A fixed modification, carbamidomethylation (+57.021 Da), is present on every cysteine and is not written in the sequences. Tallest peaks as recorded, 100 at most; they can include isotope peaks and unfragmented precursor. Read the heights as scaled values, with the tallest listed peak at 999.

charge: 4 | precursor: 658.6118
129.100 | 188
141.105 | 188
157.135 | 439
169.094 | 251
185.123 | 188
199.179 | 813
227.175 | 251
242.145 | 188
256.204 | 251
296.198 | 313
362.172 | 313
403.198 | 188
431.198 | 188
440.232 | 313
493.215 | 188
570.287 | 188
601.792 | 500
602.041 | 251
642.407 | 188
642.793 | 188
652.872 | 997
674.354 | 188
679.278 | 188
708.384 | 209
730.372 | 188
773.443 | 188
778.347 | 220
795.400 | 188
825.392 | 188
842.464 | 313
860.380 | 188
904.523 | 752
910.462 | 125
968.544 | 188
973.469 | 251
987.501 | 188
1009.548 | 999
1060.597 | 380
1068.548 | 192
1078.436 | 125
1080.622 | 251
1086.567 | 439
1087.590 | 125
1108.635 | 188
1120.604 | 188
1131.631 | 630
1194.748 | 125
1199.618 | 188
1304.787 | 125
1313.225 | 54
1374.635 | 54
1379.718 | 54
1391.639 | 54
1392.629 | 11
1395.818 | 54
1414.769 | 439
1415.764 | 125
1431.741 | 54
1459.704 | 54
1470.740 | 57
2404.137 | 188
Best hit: ILDKMEADGLIQPVVPDKVFTFR
Match confidence: 90%
Modified residues: none | Chemical formula: C121H195N29O34S | Matched intensity: 34% | Cleavages seen: 7 of 22 | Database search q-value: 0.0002 | Neutral mass: 2630.418 Da | Residues the ladder does not order: D3-E6, A7-G9, P13-V15, P16-R23
Fragment ions: y8 at 1009.548, y11++ at 652.872, a2 at 199.179, y12-H2O at 1414.769, int. PVV at 296.198, b2 at 227.175, b9 at 973.469, y12-NH3++ at 708.384, b10-H2O at 1068.548, b6 at 730.372, y13++ at 773.443, b11 at 1199.618, y12-H2O isotope at 1415.764

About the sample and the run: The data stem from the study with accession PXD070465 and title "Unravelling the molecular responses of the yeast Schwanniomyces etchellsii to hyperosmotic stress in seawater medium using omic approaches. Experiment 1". The sample: organism: Schwanniomyces etchellsii; strain: CECT 11406; material: yeast cells. Proteolysis: trypsin. Acquired on TripleTOF 6600+.